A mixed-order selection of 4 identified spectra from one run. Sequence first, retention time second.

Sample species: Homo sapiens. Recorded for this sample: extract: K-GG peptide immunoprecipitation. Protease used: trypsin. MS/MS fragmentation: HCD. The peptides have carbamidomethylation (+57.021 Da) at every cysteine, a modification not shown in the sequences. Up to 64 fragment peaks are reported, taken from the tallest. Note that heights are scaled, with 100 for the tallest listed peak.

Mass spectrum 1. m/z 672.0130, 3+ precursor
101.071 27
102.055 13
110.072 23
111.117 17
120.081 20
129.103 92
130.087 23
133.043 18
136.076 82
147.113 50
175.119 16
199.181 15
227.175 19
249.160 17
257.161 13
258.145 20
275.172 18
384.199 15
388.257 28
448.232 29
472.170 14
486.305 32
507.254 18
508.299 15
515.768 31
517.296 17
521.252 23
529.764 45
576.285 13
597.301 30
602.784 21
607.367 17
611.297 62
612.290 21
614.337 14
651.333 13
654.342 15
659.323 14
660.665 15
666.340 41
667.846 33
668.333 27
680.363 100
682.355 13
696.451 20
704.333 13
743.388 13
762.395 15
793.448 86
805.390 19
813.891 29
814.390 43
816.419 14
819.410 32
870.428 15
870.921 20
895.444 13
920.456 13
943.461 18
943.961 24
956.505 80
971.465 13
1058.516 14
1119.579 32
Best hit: KKNHVCQYYIYELQK
ID confidence: secure, 99%
Other candidates: nothing close
Peak assignments:
101.071 27 immonium Q
102.055 13 immonium E
110.072 23 immonium H
111.117 17 none
120.081 20 none
129.103 92 b2++
130.087 23 y1-NH3+
133.043 18 immonium C(cam)
136.076 82 immonium Y
147.113 50 y1+
175.119 16 none
199.181 15 none
227.175 19 none
249.160 17 none
257.161 13 y2-H2O+
258.145 20 y2-NH3+
275.172 18 y2+
384.199 15 b6++
388.257 28 y3+
448.232 29 b7++
472.170 14 none
486.305 32 none
507.254 18 none
508.299 15 b4+
515.768 31 none
517.296 17 y4+
521.252 23 b8-NH3++
529.764 45 b8++
576.285 13 none
597.301 30 none
602.784 21 b9-NH3++
607.367 17 b5+
611.297 62 b9++
612.290 21 none
614.337 14 none
651.333 13 none
654.342 15 none
659.323 14 b10-NH3++
660.665 15 none
666.340 41 prec-NH3+++
667.846 33 b10++
668.333 27 none
680.363 100 y5+
682.355 13 none
696.451 20 none
704.333 13 y10++
743.388 13 none
762.395 15 none
793.448 86 y6+
805.390 19 none
813.891 29 b12++
814.390 43 b12++ 13C
816.419 14 none
819.410 32 none
870.428 15 b13++
870.921 20 none
895.444 13 b7+
920.456 13 none
943.461 18 y14++
943.961 24 y14++ 13C
956.505 80 y7+
971.465 13 none
1058.516 14 b8+
1119.579 32 y8+
RT: 43.7 min

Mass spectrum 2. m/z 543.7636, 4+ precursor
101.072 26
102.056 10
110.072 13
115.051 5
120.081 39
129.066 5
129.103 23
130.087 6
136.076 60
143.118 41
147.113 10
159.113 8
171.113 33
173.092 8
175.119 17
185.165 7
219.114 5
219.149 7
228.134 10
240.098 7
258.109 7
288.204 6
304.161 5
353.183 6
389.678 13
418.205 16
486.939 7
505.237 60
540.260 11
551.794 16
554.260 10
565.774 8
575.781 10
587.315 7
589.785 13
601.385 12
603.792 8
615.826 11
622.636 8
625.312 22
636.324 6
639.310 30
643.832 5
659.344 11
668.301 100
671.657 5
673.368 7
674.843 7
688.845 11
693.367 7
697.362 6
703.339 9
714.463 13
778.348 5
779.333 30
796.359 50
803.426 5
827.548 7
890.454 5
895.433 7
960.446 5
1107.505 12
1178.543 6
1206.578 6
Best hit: VAGCSVHKGYAFVQYSNER
ID confidence: secure, 99%
Other candidates: nothing close
Peak assignments:
101.072 26 immonium Q
102.056 10 immonium E
110.072 13 immonium H
115.051 5 none
120.081 39 immonium F
129.066 5 internal-AG
129.103 23 none
130.087 6 none
136.076 60 immonium Y
143.118 41 a2+
147.113 10 none
159.113 8 none
171.113 33 b2+
173.092 8 none
175.119 17 y1+
185.165 7 none
219.114 5 internal-AF
219.149 7 none
228.134 10 b3+
240.098 7 none
258.109 7 none
288.204 6 none
304.161 5 y2+
353.183 6 none
389.678 13 y6-H2O++
418.205 16 y3+
486.939 7 none
505.237 60 y4+
540.260 11 none
551.794 16 none
554.260 10 none
565.774 8 b11++
575.781 10 none
587.315 7 none
589.785 13 none
601.385 12 none
603.792 8 none
615.826 11 none
622.636 8 none
625.312 22 none
636.324 6 none
639.310 30 b12++
643.832 5 none
659.344 11 none
668.301 100 y5+
671.657 5 none
673.368 7 none
674.843 7 none
688.845 11 b13++
693.367 7 none
697.362 6 none
703.339 9 none
714.463 13 none
778.348 5 y6-H2O+
779.333 30 y6-NH3+
796.359 50 y6+
803.426 5 none
827.548 7 none
890.454 5 none
895.433 7 y7+
960.446 5 none
1107.505 12 none
1178.543 6 none
1206.578 6 none
RT: 42.6 min

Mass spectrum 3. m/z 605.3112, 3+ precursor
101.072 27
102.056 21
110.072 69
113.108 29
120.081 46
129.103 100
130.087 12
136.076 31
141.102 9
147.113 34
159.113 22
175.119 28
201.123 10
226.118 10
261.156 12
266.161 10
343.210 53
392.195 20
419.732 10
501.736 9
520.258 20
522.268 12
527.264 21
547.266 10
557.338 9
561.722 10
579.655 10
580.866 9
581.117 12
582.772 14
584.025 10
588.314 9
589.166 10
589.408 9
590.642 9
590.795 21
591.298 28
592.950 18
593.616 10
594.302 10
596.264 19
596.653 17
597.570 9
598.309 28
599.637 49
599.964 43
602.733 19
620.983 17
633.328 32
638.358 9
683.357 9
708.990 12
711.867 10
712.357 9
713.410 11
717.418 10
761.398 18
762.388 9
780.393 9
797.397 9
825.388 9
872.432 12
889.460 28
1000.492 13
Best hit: HKQQFQQQQLQMNK
ID confidence: secure, 99%
Other candidates: nothing close
Peak assignments:
101.072 27 immonium Q
102.056 21 none
110.072 69 immonium H
113.108 29 none
120.081 46 immonium F
129.103 100 y1-H2O+
130.087 12 y1-NH3+
136.076 31 none
141.102 9 none
147.113 34 y1+
159.113 22 none
175.119 28 none
201.123 10 none
226.118 10 none
261.156 12 y2+
266.161 10 b2+
343.210 53 none
392.195 20 y3+
419.732 10 none
501.736 9 none
520.258 20 y4+
522.268 12 b4+
527.264 21 b8++
547.266 10 none
557.338 9 none
561.722 10 none
579.655 10 none
580.866 9 none
581.117 12 none
582.772 14 b9-NH3++
584.025 10 none
588.314 9 none
589.166 10 none
589.408 9 none
590.642 9 none
590.795 21 none
591.298 28 b9++
592.950 18 none
593.616 10 none
594.302 10 none
596.264 19 none
596.653 17 none
597.570 9 none
598.309 28 none
599.637 49 prec-NH3+++
599.964 43 none
602.733 19 none
620.983 17 none
633.328 32 y5+
638.358 9 none
683.357 9 none
708.990 12 none
711.867 10 b11++
712.357 9 none
713.410 11 none
717.418 10 none
761.398 18 y6+
762.388 9 none
780.393 9 b6-NH3+
797.397 9 b6+
825.388 9 b13-H2O++
872.432 12 y7-NH3+
889.460 28 y7+
1000.492 13 y8-NH3+
RT: 32.8 min

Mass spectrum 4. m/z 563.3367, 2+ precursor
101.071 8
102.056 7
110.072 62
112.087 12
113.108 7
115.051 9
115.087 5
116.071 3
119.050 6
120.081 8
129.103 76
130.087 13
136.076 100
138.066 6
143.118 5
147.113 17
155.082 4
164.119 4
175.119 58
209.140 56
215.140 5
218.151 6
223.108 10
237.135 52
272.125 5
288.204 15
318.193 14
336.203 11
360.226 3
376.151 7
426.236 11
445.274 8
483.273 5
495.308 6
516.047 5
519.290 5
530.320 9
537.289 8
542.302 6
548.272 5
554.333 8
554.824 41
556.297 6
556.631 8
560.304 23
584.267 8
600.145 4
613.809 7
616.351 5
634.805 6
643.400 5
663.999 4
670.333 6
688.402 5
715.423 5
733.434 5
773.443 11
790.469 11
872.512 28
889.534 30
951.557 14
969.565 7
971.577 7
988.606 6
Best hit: HVVFIAQRR
ID confidence: secure, 99%
Other candidates: nothing close
Peak assignments:
101.071 8 immonium Q
102.056 7 none
110.072 62 immonium H
112.087 12 immonium R-NH3
113.108 7 none
115.051 9 none
115.087 5 none
116.071 3 none
119.050 6 none
120.081 8 immonium F
129.103 76 none
130.087 13 none
136.076 100 none
138.066 6 none
143.118 5 none
147.113 17 none
155.082 4 none
164.119 4 none
175.119 58 y1+
209.140 56 a2+
215.140 5 none
218.151 6 none
223.108 10 none
237.135 52 b2+
272.125 5 none
288.204 15 none
318.193 14 b3-H2O+
336.203 11 b3+
360.226 3 internal-VFI
376.151 7 none
426.236 11 none
445.274 8 y7++
483.273 5 b4+
495.308 6 none
516.047 5 none
519.290 5 none
530.320 9 y4+
537.289 8 none
542.302 6 none
548.272 5 none
554.333 8 prec-H2O++
554.824 41 prec-NH3++
556.297 6 none
556.631 8 none
560.304 23 none
584.267 8 none
600.145 4 none
613.809 7 none
616.351 5 none
634.805 6 none
643.400 5 y5+
663.999 4 none
670.333 6 none
688.402 5 none
715.423 5 none
733.434 5 none
773.443 11 y6-NH3+
790.469 11 y6+
872.512 28 y7-NH3+
889.534 30 y7+
951.557 14 b8+
969.565 7 none
971.577 7 y8-NH3+
988.606 6 y8+
RT: 32.6 min